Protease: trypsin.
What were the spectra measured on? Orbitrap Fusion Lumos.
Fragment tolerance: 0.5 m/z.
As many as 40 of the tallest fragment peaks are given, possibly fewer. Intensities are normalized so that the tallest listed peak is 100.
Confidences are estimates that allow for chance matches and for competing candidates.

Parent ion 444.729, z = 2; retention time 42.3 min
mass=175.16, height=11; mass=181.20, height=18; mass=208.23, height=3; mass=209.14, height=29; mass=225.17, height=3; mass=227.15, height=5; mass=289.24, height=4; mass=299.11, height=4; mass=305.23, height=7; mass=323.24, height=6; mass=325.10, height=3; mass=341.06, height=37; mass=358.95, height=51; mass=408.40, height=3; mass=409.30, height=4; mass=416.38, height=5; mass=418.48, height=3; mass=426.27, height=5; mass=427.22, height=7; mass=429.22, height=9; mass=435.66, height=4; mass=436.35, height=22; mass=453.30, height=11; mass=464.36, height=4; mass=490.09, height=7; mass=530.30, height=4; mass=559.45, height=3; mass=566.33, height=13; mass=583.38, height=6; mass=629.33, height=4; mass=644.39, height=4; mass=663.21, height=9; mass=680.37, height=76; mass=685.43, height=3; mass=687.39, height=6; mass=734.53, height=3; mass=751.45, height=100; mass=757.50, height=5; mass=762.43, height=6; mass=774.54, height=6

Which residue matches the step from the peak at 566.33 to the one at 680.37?
The spacing of 114.04 matches asparagine (N), whose residue mass is 114.04.

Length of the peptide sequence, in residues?
7 residues long.

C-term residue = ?
Arginine (R).

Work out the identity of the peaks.
175.16 y1, 453.30 y3, 566.33 y4, 680.37 y5, 341.06 y5^2+, 751.45 y6, 209.14 b2, 323.24 b3, 583.38 b5, 289.24 y2-NH3, 305.23 b3-H2O, 181.20 a2

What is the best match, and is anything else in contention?
HANIFMR (prob. 99%)

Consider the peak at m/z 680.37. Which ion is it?
m/z 680.37 is labelled y5, which refers to the last 5 residues (NIFMR), charge 1+.

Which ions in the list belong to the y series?
y1, y3, y4, y5 and y6.

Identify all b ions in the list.
b2, b3 and b5.

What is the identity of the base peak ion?
Identity of m/z 751.45: y6 - the last 6 residues (ANIFMR), charge 1+.